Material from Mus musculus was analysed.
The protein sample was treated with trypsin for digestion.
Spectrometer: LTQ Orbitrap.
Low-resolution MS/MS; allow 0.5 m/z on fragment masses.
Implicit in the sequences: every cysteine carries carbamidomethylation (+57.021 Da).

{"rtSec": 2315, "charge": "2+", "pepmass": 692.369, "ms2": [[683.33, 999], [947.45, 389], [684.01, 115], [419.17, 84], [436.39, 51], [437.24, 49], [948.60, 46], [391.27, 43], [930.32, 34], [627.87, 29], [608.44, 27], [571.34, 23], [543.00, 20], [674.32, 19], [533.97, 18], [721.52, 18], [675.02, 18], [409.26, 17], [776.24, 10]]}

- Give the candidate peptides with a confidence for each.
  ELGHPEIGDAIAR[+6.0201] (99%)

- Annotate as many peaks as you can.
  {"683.33": "precursor-H2O++", "947.45": "y9", "419.17": "b4-H2O", "436.39": "y4", "627.87": "y12++", "608.44": "y6", "571.34": "y11++", "543.00": "y10++"}